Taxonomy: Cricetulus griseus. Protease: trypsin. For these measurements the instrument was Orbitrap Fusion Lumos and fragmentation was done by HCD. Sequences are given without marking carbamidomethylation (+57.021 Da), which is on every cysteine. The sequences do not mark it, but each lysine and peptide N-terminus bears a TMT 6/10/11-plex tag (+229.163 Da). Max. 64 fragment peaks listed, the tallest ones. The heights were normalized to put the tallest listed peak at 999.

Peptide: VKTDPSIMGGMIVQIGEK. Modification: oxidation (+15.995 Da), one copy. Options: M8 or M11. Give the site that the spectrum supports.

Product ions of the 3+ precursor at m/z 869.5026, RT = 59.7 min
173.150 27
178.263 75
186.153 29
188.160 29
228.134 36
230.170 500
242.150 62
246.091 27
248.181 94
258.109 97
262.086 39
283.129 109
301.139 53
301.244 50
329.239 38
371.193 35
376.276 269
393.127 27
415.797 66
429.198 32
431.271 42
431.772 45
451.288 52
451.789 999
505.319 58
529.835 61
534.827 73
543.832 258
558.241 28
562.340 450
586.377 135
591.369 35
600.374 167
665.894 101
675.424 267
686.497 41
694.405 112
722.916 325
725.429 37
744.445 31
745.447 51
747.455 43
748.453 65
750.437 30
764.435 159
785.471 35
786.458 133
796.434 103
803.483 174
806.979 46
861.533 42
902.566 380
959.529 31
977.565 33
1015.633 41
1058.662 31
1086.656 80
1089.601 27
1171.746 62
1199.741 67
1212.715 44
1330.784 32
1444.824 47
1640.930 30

So it is M11: VKTDPSIMGGM[Oxidation]IVQIGEK. Modification at M11 explains b8^2+ at 665.894, b9^2+ at 694.405 and b10^2+ at 722.916; modification at M8 does not.

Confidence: 0.99
Fragment annotation: 451.789 b4^2+; 230.170 tag ion; 562.340 y3; 902.566 b4; 722.916 b10^2+; 376.276 y1; 675.424 y4; 543.832 b6^2+; 803.483 y5; 600.374 b7^2+; 786.458 y5-NH3; 694.405 b9^2+; 796.434 b11^2+; 665.894 b8^2+; 1086.656 b6; 534.827 b6-H2O^2+; 1199.741 b7; 1171.746 a7; 242.150 internal QI; 505.319 y2; 301.244 a1; 1444.824 b10; 1212.715 y10-CH4SO; 686.497 b2; 1015.633 y7; 262.086 internal GGM[Oxidation]; 329.239 b1; 228.134 internal VQ; 785.471 y5-H2O; 591.369 b7-H2O^2+; 1330.784 b8; 1058.662 a6; 1640.930 y14-CH4SO; 393.127 internal MGGM[Oxidation]; 246.091 internal MGG